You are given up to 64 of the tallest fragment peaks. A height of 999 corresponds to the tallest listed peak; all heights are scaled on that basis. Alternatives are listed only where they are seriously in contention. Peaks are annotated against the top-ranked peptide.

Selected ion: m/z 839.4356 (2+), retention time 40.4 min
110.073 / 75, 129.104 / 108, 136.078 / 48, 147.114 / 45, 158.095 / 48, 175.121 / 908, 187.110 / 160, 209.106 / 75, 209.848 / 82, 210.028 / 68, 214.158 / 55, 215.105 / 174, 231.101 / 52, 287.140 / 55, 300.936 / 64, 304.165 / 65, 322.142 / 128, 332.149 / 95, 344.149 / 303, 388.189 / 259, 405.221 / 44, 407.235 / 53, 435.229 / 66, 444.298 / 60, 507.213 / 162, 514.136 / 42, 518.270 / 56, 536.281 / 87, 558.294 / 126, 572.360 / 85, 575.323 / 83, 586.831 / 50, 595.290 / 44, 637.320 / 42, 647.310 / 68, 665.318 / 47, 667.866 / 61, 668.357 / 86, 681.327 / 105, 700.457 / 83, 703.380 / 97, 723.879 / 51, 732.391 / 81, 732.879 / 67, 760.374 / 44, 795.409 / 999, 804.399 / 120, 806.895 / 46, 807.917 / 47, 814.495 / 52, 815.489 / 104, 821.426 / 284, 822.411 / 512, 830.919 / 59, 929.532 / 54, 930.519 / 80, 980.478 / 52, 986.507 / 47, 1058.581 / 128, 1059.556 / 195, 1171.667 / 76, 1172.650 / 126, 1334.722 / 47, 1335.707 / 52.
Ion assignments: 175.121 y1 +R; 444.298 y4 +GVI; 572.360 y5 +Q; 700.457 y6 +K; 814.495 y7 +N; 929.532 y8 +D; 1058.581 y9 +E; 1171.667 y10 +I; 1334.722 y11 +Y; 667.866 y11²⁺; 732.391 y12²⁺ +E; 215.105 b2 +DV; 344.149 b3 +E; 507.213 b4 +Y; 158.095 y1-NH3; 723.879 y12-NH3²⁺; 187.110 a2; 830.919 precursor-NH3²⁺; 136.078 imm(Y)
Interpretation: DVEYIEDNKQGVIR
How sure: very high
PTMs: none
Calculated mass: 1676.8370 Da
Error: +11.7 ppm
Intensity explained: 34%
Bonds covered: 10 of 13
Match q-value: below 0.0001
Measured neutral mass: 1676.857 Da
Order not fixed by the main ion series: D1-V2, G11-I13

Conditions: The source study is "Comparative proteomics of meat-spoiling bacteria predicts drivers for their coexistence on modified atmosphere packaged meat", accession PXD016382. Experimental condition: material: bacterial cells; medium: meat simulation medium; time: exponential growth phase. The proteins were cleaved with trypsin. For these measurements the instrument was Q Exactive HF-X and fragmentation was done by HCD.